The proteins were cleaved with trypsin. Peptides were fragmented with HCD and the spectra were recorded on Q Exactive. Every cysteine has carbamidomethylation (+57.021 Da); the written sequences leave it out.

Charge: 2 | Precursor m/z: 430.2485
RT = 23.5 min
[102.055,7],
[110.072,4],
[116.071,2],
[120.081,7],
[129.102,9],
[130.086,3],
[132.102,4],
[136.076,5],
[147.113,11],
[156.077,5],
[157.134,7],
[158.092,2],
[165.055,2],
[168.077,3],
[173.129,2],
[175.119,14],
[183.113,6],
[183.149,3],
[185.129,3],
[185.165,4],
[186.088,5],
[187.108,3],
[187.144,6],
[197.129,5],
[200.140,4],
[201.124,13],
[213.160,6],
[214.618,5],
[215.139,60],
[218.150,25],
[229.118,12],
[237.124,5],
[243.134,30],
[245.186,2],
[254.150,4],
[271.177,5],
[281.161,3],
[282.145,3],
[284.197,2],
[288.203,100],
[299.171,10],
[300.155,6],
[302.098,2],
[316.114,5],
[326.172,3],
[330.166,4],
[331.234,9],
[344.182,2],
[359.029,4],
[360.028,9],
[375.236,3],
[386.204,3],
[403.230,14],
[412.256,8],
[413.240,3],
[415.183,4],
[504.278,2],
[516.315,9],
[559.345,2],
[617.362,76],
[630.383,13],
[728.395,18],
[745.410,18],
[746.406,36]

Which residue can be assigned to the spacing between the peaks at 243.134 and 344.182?
The two peaks differ by 101.048; this matches threonine (T), residue mass 101.048.

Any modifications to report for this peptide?
Nope.

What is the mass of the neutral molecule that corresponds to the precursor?
858.482 Da = 2 × (m/z − 1.00728).

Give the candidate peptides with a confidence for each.
  IETIDIR	99%

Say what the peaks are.
288.203 y2; 617.362 y5; 215.139 a2; 746.406 y6; 243.134 b2; 728.395 y6-H2O; 175.119 y1; 403.230 y3; 201.124 int ID-CO; 229.118 int ID; 516.315 y4; 102.055 immonium E; 271.177 y2-NH3; 330.166 int TID; 386.204 y3-NH3; 326.172 b3-H2O; 344.182 b3; 158.092 y1-NH3

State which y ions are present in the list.
y1, y2, y3, y4, y5 and y6.

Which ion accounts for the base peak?
Ion: y2. m/z: 288.203. Corresponds to the last 2 residues (IR), charge 1+.

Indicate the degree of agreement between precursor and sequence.
The theoretical m/z is 430.2478, which gives an error of +1.6 ppm.

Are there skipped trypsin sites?
Missed sites: 0.